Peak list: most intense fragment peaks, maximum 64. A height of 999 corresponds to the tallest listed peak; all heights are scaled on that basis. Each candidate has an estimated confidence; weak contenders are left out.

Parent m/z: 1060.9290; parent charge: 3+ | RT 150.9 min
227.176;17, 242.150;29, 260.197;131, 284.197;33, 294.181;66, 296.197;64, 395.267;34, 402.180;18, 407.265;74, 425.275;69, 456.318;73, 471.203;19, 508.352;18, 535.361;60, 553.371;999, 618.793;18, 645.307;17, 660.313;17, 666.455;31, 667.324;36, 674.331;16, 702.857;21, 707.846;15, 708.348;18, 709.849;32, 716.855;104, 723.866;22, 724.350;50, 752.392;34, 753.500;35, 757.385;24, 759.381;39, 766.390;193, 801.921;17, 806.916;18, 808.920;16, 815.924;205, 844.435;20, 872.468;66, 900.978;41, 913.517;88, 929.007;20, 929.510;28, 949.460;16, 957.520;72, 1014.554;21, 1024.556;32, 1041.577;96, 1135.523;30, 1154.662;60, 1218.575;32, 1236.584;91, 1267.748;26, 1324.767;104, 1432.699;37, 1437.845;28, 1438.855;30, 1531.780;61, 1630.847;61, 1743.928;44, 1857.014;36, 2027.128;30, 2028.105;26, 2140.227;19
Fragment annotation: y2 (260.197); y4 (456.318); y5 (553.371); y6 (666.455); y8 (913.517); y9 (1041.577); y10 (1154.662); y11 (1267.748); y12 (1324.767); y13 (1437.845); b6 (724.350); b8 (949.460); b10 (1236.584); b10^2 (618.793); b11^2 (667.324); b12 (1432.699); b12^2 (716.855); b13 (1531.780); b13^2 (766.390); b14 (1630.847); b14^2 (815.924); b15 (1743.928); b15^2 (872.468); b16 (1857.014); b16^2 (929.007); b17^2 (957.520); b18 (2027.128); y9-NH3 (1024.556); b10-H2O (1218.575); b12-H2O^2 (707.846); b12-NH3^2 (708.348); b13-H2O^2 (757.385); b14-H2O^2 (806.916); internal IL (227.176); internal LQ (242.150); internal ILG (284.197); internal PPV (294.181); internal PVV (296.197); internal PVVV (395.267); internal LQC(cam) (402.180); internal IPPV (407.265); internal PVVVI (508.352); b16^2+i (929.510); y13+i (1438.855)
Top candidate: LALC(cam)EHPQWTPVVVILGLLQC(cam)SIPPVLK - 0.99
PTMs: carbamidomethylation on C4 and carbamidomethylation on C21 | Chemical formula: C148H242N36O37S2 | Precursor error: +1.5 ppm | Matched intensity: 85% | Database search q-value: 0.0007 | Source protein: MKIAA0225 protein (Nup205, Q6ZQG1) | Location: 675-702 | Stretches of unproven order: L1-H6, P7-Q8, W9-T10, C21-S22, P25-V26, L27-K28

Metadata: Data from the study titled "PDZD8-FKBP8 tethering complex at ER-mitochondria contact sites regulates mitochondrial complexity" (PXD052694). Taxonomy: Mus musculus. The sample: strain: Neuro2a; material: cells; genotype: Pdzd8-V5-TurboID knock-in; treatment: biotin; dose: 50 µM; time: 30 min; medium: DMEM complete; extract: streptavidin-enriched biotinylated peptides. Enzyme: trypsin. Spectra from Q Exactive.